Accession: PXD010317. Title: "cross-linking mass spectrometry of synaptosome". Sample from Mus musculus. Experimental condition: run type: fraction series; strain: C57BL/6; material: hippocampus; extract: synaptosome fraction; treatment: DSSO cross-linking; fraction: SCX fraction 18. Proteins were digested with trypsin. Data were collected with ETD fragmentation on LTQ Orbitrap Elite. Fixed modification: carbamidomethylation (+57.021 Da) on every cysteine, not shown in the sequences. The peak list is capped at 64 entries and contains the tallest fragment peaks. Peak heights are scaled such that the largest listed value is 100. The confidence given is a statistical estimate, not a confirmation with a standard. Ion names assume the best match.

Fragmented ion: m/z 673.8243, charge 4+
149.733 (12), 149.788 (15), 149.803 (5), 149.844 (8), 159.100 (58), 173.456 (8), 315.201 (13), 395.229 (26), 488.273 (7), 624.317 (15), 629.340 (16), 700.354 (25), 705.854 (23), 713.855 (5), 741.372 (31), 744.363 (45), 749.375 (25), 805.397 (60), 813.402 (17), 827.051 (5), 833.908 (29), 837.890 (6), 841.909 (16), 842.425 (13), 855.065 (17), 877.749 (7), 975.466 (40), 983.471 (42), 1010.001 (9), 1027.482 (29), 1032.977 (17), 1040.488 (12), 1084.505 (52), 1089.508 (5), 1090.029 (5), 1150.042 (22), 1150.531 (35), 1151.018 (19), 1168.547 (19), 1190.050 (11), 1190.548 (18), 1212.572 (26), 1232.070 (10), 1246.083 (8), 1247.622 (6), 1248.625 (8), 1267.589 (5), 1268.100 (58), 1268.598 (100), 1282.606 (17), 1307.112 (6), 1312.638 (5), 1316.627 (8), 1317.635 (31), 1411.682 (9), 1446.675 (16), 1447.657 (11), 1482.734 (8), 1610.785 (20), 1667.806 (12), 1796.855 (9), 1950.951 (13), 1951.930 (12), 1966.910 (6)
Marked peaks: z1 at 159.100; z2 at 315.201; z10 at 1247.622; z10++ at 624.317; z11++ at 705.854; z12++ at 741.372; z13++ at 805.397; z14++ at 833.908; z17++ at 975.466; z18++ at 1032.977; z20++ at 1150.042; z22+++ at 855.065; c3 at 395.229; c5 at 629.340; c6 at 744.363; c9 at 1027.482; c10 at 1084.505; c11 at 1212.572; c13 at 1446.675; c15++ at 837.890; c21++ at 1190.050; c22++ at 1268.100; z12+H at 1482.734; z13+H at 1610.785; z14+H at 1667.806; z15+H at 1796.855; c21++ 13C at 1190.548; z10 13C at 1248.625; c22++ 13C at 1268.598
Call: ITYHPDGPEGQAYEVDFTPPFRR
Certainty: 99%
Other contenders: none close
Mods: none
Elemental formula: C123H174N32O37
Monoisotopic mass: 2691.2718 Da
Mass error: -1.4 ppm
Matched intensity: 63%
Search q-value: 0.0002
Organism: Mus musculus
Observed mass: 2691.268 Da
Order not fixed by the main ion series: T2-Y3, H4-P5, G7-E9, E14-V15, D16-F21